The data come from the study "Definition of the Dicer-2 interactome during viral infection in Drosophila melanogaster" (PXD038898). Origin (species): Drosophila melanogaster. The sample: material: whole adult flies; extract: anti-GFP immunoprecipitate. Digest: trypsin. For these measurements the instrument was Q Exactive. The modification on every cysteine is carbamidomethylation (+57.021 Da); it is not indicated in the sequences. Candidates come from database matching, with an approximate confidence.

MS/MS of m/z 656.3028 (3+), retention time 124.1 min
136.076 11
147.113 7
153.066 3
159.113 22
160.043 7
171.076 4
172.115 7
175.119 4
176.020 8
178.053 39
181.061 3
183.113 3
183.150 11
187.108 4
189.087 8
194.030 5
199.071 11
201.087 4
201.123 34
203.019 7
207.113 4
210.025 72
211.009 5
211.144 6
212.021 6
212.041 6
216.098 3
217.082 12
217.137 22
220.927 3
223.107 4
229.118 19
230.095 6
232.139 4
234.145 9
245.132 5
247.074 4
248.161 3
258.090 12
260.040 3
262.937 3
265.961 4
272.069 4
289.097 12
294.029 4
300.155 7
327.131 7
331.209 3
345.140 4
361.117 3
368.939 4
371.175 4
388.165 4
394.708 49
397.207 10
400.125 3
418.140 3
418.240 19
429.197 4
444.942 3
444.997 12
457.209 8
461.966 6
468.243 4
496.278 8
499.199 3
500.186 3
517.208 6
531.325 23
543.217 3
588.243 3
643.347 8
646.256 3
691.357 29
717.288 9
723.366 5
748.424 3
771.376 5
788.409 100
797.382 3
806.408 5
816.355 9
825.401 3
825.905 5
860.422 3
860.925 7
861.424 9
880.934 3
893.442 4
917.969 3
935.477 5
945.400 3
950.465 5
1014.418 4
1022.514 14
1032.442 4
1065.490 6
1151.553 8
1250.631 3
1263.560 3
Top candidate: DLAECQVESFPCLSVGR
Confidence: secure, 99%
Elemental formula: C82H131N23O29S2 | Mass error: -3.0 ppm | Share of listed intensity explained: 42% | Cleavages seen: 14 of 16 | Protein: GH13361p (Mur18B, Q9VWK3) | Organism: Drosophila melanogaster | Neutral mass: 1965.887 Da | Residues whose order the peaks leave open: D1-L2, C5-Q6
Assigned peaks:
788.409	y7
394.708	y7++
201.123	a2
691.357	y6
531.325	y5
418.240	y4
229.118	b2
1022.514	y9
816.355	b7
717.288	b6
1151.553	y10
300.155	b3
517.208	internal ECQV
935.477	y8
771.376	y7-NH3
388.165	internal CQV
429.197	b4
468.243	y8++
175.119	y1
371.175	internal PCL
232.139	y2
1014.418	b9-H2O
400.125	internal ECQ-H2O
418.140	internal ECQ
331.209	y3
361.117	internal AEC
945.400	b8
1250.631	y11